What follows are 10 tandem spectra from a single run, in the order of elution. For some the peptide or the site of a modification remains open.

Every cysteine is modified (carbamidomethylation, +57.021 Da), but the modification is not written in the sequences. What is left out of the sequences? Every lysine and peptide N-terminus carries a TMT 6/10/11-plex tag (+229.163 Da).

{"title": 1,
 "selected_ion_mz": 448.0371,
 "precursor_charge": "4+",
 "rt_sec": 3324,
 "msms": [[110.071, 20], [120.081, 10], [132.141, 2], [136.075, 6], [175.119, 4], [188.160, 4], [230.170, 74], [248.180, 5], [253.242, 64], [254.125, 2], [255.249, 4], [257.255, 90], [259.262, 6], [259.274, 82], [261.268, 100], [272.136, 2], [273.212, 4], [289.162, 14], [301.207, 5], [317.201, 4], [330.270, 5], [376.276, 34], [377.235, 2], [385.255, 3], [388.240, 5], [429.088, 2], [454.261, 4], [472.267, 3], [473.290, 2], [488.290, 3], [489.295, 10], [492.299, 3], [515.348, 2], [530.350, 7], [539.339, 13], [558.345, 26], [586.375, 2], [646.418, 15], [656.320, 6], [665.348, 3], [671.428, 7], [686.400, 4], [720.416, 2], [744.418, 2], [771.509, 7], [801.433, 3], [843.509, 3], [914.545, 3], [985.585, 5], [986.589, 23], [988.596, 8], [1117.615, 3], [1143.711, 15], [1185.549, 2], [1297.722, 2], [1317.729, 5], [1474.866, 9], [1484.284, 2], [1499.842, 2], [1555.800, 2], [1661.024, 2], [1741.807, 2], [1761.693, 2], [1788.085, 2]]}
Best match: ASGIIKDNRK, high, 90%
Matched intensity: 25%
Protein: DEP domain-containing protein (MGAL_10B033962, A0A8B6E0F9)
Protein positions: 175-184
Neutral mass: 1788.119 Da
Marked peaks: y1 +K (376.276), y3 +NR (646.418), b1 +A (301.207), b2 +S (388.240), b4 +GI (558.345), b5 +I (671.428), b7 +KD (1143.711), y2-17 (515.348), y4-17 (744.418), a1 (273.212), a4 (530.350), cleaved tag (230.170)

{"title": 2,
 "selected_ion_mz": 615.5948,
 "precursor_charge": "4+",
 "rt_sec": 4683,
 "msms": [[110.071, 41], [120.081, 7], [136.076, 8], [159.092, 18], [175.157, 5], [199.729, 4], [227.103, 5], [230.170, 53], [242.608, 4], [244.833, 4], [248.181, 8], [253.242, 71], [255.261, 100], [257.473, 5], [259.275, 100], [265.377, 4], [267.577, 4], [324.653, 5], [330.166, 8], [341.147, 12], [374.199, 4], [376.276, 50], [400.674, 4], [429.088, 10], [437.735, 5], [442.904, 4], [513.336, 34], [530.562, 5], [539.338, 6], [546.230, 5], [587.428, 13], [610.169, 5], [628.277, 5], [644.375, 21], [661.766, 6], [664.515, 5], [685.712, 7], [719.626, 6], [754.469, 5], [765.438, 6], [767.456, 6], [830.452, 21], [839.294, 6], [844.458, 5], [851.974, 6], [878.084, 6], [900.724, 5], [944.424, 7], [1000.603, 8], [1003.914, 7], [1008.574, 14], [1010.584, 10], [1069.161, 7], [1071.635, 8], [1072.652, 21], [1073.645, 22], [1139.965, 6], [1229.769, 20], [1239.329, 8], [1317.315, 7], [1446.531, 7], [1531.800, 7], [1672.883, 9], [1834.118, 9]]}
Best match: KPGPGAHSPENVWMHK, high, 90%
Matched intensity: 29%
Protein: Outer dense fiber protein 3 (MGAL_10B080979, A0A8B6DGA0)
Protein positions: 212-227
Neutral mass: 2458.350 Da
Marked peaks: y1 +K (376.276), y2 +H (513.336), y3 +M (644.375), y4 +W (830.452), b1 +K (587.428), internal PEN (341.147), immonium H (110.071), immonium W (159.092), cleaved tag (230.170)

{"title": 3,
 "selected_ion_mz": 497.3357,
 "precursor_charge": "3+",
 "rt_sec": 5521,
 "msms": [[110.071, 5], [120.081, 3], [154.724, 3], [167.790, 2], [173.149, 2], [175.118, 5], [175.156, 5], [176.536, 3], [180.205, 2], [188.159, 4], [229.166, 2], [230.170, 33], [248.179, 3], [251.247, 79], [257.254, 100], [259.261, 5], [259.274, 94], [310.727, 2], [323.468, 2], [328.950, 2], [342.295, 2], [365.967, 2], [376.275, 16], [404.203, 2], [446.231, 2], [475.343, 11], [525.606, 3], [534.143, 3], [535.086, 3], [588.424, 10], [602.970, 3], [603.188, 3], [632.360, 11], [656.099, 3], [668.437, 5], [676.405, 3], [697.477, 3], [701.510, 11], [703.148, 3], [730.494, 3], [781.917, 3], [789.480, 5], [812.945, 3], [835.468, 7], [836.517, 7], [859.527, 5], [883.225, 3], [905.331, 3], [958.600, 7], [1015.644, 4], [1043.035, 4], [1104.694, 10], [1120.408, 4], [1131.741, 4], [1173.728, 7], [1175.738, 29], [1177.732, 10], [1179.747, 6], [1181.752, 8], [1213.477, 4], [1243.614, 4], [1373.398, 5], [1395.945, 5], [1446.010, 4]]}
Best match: SKDLLVK, low, 45% / SKDILVK, low, 45%
I/L variants: identical fragment masses.
Neutral mass: 1488.985 Da
Marked peaks under the best match: y1 +K (376.275), y2 +V (475.343), y3 +L (588.424), y4 +L (701.510), b3 +SKD (789.480), b5 +LL (1015.644), cleaved tag (230.170)

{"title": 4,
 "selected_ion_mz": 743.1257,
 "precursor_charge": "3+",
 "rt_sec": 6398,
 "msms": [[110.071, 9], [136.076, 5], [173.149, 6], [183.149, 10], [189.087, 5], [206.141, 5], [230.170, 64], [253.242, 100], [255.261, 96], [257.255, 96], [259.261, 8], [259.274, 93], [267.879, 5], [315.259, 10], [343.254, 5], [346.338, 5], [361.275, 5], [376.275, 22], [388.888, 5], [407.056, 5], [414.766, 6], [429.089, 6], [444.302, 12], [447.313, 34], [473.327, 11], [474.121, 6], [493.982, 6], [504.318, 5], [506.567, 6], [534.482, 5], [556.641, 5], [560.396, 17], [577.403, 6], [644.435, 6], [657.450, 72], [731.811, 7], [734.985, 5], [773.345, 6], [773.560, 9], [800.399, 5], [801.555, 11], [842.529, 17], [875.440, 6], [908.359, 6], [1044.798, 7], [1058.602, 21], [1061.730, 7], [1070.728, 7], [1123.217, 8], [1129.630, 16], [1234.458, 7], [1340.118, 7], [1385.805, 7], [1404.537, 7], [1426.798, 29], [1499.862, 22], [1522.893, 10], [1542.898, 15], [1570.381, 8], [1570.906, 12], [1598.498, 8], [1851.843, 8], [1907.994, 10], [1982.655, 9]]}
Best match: LTKPTVASEGGAPIAK, very high, 99%
Matched intensity: 35%
Protein: Uncharacterized protein (MGAL_10B061799, A0A8B6EIM8)
Protein positions: 283-298
Neutral mass: 2226.355 Da
Marked peaks: y1 +K (376.275), y2 +A (447.313), y3 +I (560.396), y4 +P (657.450), y7 +GGA (842.529), y9 +SE (1058.602), y10 +A (1129.630), y13 +PTV (1426.798), b1 +L (343.254), b2 +T (444.302), b3 +K (801.555), b11 (1499.862), b12 +A (1570.906), a1 (315.259), a3 (773.560), cleaved tag (230.170)

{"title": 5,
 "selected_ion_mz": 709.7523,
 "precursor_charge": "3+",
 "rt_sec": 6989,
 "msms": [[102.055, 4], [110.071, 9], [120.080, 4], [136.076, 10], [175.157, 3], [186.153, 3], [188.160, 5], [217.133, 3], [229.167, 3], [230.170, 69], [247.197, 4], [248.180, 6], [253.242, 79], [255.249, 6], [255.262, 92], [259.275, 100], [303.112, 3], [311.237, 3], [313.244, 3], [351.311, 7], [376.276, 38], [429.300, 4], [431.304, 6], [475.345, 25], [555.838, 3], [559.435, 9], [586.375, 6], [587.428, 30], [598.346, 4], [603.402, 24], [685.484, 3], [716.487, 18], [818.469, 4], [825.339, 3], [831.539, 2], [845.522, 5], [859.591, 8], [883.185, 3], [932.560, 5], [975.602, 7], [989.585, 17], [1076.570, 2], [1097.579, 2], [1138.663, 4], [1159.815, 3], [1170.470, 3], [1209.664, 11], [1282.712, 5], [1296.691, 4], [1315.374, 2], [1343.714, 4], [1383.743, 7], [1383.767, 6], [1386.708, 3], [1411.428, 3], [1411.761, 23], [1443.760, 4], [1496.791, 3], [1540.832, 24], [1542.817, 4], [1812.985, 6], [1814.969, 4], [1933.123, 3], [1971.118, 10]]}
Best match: KPFSGYGSELQVK, very high, 99%
Matched intensity: 46%
Protein: Aminopeptidase B (MGAL_10B020735, A0A8B6FG19)
Protein positions: 84-96
Neutral mass: 2126.235 Da
Marked peaks: y1 +K (376.276), y2 +V (475.345), y3 +Q (603.402), y4 +L (716.487), y5 +E (845.522), y6 +S (932.560), y7 +G (989.585), y9 +GY (1209.664), y10 +S (1296.691), y11 +F (1443.760), y12 +P (1540.832), b1 +K (587.428), b3 +PF (831.539), b5 +SG (975.602), b6 +Y (1138.663), b7^2+ +G (598.346), b8 +S (1282.712), b9 +E (1411.761), y3-17 (586.375), a1 (559.435), a9 (1383.767), immonium E (102.055), immonium F (120.080), immonium Y (136.076), cleaved tag (230.170)

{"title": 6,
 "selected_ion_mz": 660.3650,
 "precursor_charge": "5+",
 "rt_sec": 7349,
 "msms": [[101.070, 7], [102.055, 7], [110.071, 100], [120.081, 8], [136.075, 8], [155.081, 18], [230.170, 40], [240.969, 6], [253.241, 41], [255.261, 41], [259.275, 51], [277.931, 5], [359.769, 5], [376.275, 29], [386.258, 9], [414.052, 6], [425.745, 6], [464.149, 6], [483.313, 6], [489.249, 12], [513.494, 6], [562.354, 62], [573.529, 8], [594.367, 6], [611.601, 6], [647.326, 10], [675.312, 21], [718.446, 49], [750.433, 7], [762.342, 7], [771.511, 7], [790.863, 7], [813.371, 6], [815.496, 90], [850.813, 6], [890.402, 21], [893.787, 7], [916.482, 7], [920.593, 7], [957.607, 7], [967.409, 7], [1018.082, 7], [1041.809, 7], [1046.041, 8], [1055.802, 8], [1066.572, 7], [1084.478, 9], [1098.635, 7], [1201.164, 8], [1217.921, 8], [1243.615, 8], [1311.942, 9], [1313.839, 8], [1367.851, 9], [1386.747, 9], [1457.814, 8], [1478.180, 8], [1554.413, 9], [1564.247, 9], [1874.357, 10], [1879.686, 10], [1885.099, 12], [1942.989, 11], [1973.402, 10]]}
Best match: SGDGESQIKPIHTFYINHPGVWK, high, 90%
Matched intensity: 50%
Protein: Translocon-associated protein subunit delta (MGAL_10B033427, A0A8B6GCA5)
Protein positions: 120-142
Neutral mass: 3296.789 Da
Marked peaks: y1 +K (376.275), y2 +W (562.354), y4 +GV (718.446), y5 +P (815.496), b3 +SGD (489.249), b5 +GE (675.312), b6 +S (762.342), b7 +Q (890.402), internal PG (155.081), immonium Q (101.070), immonium E (102.055), immonium H (110.071), immonium F (120.081), immonium Y (136.075), cleaved tag (230.170)

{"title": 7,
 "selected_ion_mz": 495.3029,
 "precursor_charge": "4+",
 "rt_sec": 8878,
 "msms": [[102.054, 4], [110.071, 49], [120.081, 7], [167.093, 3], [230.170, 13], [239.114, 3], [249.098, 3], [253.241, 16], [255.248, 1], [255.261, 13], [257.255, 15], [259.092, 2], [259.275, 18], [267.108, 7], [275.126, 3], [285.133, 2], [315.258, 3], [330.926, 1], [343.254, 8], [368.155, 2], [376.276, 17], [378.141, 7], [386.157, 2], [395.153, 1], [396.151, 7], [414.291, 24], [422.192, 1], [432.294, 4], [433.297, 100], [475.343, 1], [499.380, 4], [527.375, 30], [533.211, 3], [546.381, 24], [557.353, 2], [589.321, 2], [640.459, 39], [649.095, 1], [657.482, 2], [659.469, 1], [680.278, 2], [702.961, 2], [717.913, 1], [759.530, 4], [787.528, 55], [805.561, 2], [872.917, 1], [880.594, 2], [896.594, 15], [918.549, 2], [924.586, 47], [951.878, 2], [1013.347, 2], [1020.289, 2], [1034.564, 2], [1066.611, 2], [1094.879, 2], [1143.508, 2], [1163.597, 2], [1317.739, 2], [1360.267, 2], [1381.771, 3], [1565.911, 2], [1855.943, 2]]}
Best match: IALLFHHEELLGK, very high, 99%
Matched intensity: 80%
Neutral mass: 1977.182 Da
Marked peaks: y1 +K (376.276), y2 +G (433.297), y3 +L (546.381), y4 +L (659.469), b1 +I (343.254), b2 +A (414.291), b3 +L (527.375), b4 +L (640.459), b5 +F (787.528), b6 +H (924.586), a1 (315.258), a3 (499.380), a5 (759.530), a6 (896.594), internal HE-28 (239.114), internal HE-18 (249.098), internal EE (259.092), internal HE (267.108), internal HH (275.126), internal FH (285.133), internal HEE-18 (378.141), internal HEE (396.151), internal FHH (422.192), internal HHEE (533.211), immonium E (102.054), immonium H (110.071), immonium F (120.081), cleaved tag (230.170)

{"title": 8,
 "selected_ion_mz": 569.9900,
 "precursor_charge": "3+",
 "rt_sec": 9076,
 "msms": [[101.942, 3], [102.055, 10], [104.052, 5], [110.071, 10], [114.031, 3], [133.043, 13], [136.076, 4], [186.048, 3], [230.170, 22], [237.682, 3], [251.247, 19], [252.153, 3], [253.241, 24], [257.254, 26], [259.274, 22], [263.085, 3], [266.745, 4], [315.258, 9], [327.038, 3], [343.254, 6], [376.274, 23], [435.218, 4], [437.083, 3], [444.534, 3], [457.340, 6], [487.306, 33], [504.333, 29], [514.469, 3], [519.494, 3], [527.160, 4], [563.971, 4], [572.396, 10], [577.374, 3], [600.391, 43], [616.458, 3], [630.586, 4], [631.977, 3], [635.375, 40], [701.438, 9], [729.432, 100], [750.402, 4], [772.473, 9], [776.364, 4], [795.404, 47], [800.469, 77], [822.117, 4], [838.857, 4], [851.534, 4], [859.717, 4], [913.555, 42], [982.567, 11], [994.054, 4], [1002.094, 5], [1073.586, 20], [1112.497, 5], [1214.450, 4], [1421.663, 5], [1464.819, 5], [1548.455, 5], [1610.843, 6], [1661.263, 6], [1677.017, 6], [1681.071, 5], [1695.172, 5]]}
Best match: ISGLEALCMQK, very high, 99%
Matched intensity: 67%
Protein: BTB/POZ domain-containing protein 3/6 (MGAL_10B055409, A0A8B6BUM8)
Protein positions: 129-139
Neutral mass: 1706.948 Da
Marked peaks: y1 +K (376.274), y2 +Q (504.333), y3 +M (635.375), y4 +C (795.404), b1 +I (343.254), b3 +SG (487.306), b4 +L (600.391), b5 +E (729.432), b6 +A (800.469), b7 +L (913.555), b8 +C (1073.586), a1 (315.258), a4 (572.396), a5 (701.438), a6 (772.473), immonium E (102.055), immonium M (104.052), immonium C(cam) (133.043), cleaved tag (230.170)

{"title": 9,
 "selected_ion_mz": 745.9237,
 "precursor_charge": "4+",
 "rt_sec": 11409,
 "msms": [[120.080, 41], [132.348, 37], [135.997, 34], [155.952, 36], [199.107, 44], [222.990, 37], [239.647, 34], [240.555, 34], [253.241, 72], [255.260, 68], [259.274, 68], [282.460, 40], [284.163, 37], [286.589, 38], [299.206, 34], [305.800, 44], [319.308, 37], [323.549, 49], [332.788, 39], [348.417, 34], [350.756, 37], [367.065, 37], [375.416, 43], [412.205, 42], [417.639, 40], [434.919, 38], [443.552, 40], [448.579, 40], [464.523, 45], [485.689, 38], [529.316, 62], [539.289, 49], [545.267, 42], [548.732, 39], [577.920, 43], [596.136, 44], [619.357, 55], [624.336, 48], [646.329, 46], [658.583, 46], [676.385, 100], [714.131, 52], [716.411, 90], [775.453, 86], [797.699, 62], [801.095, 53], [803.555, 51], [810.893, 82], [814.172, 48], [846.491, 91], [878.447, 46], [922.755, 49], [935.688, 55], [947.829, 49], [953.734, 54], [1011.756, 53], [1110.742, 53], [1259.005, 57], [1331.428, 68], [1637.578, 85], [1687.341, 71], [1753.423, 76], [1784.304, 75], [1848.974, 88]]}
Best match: ALDFVAPGNGKFELVFTPEGGK, high, 90%
Matched intensity: 16%
Neutral mass: 2979.666 Da
Marked peaks: y4 (619.357), y5 +P (716.411), b3 +ALD (529.316), b4 +F (676.385), b5 +V (775.453), b6 +A (846.491), immonium F (120.080)

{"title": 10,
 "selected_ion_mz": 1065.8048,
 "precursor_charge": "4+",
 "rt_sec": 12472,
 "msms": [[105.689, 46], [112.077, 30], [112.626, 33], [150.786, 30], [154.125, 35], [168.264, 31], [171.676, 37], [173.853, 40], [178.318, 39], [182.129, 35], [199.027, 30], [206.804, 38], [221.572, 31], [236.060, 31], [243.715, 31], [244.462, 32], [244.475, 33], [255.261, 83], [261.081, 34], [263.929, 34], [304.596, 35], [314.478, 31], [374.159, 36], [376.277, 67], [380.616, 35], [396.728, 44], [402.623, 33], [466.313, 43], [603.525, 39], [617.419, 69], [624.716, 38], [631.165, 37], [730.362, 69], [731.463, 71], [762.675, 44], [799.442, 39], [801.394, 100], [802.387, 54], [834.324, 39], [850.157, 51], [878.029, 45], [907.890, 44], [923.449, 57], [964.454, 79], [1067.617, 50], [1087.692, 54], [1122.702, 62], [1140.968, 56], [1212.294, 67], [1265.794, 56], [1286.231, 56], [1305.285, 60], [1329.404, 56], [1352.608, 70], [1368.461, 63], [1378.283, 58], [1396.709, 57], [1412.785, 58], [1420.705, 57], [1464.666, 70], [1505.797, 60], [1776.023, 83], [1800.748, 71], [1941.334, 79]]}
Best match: DSGPGSAYSEGGGLYALGLIHANHGGEITEYLLNQLK, low, 60%
Neutral mass: 4259.190 Da
Marked peaks: y1 +K (376.277), y3 +QL (617.419), y4 +N (731.463), b6 (730.362), b7 +A (801.394), b8 +Y (964.454)

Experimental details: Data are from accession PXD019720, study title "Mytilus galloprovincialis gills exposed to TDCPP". Organism of origin: Mytilus galloprovincialis. Sample details: run type: fraction series; material: gills; mixed conditions: control, solvent control (acetone) and TDCPP 10 µg/L at 7 and 28 days; extract: high pH reversed-phase peptide fraction; fraction: fraction 7. Peptides were produced with trypsin as the protease. The instrument used was LTQ Orbitrap Elite.